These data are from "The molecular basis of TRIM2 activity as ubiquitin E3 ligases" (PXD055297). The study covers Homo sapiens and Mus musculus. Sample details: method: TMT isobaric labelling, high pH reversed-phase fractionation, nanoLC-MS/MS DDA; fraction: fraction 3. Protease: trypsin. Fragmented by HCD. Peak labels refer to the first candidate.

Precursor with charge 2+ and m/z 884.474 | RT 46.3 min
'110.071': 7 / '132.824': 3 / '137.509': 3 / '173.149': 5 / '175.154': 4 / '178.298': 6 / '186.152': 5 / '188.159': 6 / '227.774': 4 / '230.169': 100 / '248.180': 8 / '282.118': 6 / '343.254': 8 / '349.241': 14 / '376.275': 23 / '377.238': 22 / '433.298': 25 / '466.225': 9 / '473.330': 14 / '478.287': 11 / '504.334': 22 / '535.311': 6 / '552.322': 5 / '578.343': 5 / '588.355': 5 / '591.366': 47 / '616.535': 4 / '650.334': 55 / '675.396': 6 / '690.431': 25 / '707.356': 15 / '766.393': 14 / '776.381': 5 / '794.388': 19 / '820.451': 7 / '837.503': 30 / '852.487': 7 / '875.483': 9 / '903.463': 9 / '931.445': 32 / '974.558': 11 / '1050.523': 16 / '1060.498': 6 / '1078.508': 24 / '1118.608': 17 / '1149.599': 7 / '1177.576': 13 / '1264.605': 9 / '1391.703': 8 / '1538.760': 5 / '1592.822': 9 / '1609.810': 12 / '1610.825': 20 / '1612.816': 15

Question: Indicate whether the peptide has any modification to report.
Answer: Yes. Reportable: a TMT 6/10/11-plex tag on the N-terminus and a TMT 6/10/11-plex tag on K13.

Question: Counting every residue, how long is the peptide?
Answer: Length: 13 residues.

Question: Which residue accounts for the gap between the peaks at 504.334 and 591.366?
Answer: A residue mass of 87.032, that of serine (S), matches the observed gap of 87.032.

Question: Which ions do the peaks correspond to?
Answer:
376.28: y1 +K[TMT6plex]
433.30: y2 +G
504.33: y3 +A
591.37: y4 +S
690.43: y5 +V
837.50: y6 +F
974.56: y7 +H
1118.61: y9 +GS
1391.70: y12 +TGD
377.24: b1 +[TMT6plex]-F
478.29: b2 +T
535.31: b3 +G
650.33: b4 +D
707.36: b5 +G
794.39: b6 +S
931.45: b7 +H
466.23: b7^2
1078.51: b8 +F
1177.58: b9 +V
1264.61: b10 +S
776.38: b6-H2O
1060.50: b8-H2O
349.24: a1
766.39: a6
1050.52: a8
282.12: int GSH
110.07: immonium H
230.17: intact tag

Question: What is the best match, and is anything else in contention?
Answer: [TMT6plex]-FTGDGSHFVSAGK[TMT6plex] - confident

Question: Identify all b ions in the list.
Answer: b1, b2, b3, b4, b5, b6, b7, b8, b9 and b10.